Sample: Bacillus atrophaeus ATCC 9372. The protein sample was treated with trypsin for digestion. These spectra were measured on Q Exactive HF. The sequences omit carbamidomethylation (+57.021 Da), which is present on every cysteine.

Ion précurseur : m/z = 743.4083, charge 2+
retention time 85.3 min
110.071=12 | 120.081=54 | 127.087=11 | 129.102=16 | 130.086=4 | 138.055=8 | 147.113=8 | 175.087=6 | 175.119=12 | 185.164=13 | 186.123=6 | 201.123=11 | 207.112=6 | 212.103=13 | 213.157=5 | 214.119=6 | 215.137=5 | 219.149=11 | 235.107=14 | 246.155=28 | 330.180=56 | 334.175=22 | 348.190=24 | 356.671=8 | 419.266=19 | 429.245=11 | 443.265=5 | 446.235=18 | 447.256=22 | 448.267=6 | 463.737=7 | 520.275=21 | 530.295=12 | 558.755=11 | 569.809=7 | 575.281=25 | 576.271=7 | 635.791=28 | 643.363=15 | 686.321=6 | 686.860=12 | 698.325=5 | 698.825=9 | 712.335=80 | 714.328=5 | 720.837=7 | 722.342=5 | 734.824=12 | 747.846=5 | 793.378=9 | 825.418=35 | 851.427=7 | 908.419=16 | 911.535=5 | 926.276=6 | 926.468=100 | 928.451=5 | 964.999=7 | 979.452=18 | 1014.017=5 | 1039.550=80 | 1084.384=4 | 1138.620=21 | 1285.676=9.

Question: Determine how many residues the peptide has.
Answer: The peptide is 13 residues long.

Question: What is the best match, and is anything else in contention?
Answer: {"ISFVITIHEAEAR": 0.99}

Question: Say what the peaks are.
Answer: 175.119 [y1], 246.155 [y2], 446.235 [y4], 575.281 [y5], 712.335 [y6], 356.671 [y6^2], 825.418 [y7], 926.468 [y8], 463.737 [y8^2], 1039.550 [y9], 520.275 [y9^2], 1138.620 [y10], 569.809 [y10^2], 1285.676 [y11], 686.860 [y12^2], 201.123 [b2], 348.190 [b3], 447.256 [b4], 911.535 [b8], 330.180 [b3-18], 429.245 [b4-18], 419.266 [a4], 185.164 [int. VI-28], 207.112 [int. SF-28], 213.157 [int. VI], 215.137 [int. IT], 235.107 [int. SF], 334.175 [int. SFV], 110.071 [imm(H)], 120.081 [imm(F)]